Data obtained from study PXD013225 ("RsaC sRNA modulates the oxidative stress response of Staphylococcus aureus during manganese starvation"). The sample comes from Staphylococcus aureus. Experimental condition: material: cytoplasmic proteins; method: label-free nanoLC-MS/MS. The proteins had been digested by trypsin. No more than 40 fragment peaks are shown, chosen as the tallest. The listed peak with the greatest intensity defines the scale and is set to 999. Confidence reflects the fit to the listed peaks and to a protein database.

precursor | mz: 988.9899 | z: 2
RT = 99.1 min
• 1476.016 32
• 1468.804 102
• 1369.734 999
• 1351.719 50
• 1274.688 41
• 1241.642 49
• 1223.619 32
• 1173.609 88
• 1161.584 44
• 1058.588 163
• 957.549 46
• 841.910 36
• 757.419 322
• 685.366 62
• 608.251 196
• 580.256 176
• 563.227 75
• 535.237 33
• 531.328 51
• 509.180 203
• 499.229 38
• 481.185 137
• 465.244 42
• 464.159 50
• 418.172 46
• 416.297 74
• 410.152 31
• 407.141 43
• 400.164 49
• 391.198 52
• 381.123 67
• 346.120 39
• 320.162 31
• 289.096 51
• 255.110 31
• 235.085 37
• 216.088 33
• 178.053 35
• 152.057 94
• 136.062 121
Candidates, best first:
#1 AGC(cam)GYVPVDTSIPEDRIK - 0.99
Backbone bonds with an ion: 10 of 17
Precursor neutral mass: 1975.965 Da
Stretches of unproven order: A1-C3, P7-V8, S11-I12, P13-E14, R16-K18
Fragment ions:
• 1476.016 32 [?]
• 1468.804 102 [y13]
• 1369.734 999 [y12]
• 1351.719 50 [y12-H2O]
• 1274.688 41 [?]
• 1241.642 49 [?]
• 1223.619 32 [?]
• 1173.609 88 [y10]
• 1161.584 44 [?]
• 1058.588 163 [y9]
• 957.549 46 [y8]
• 841.910 36 [?]
• 757.419 322 [y6]
• 685.366 62 [y12^2]
• 608.251 196 [b6]
• 580.256 176 [a6]
• 563.227 75 [?]
• 535.237 33 [?]
• 531.328 51 [y4]
• 509.180 203 [b5]
• 499.229 38 [?]
• 481.185 137 [a5]
• 465.244 42 [?]
• 464.159 50 [?]
• 418.172 46 [?]
• 416.297 74 [y3]
• 410.152 31 [?]
• 407.141 43 [?]
• 400.164 49 [?]
• 391.198 52 [?]
• 381.123 67 [internal-C(cam)GY]
• 346.120 39 [b4]
• 320.162 31 [internal-GYV]
• 289.096 51 [b3]
• 255.110 31 [?]
• 235.085 37 [?]
• 216.088 33 [?]
• 178.053 35 [?]
• 152.057 94 [?]
• 136.062 121 [?]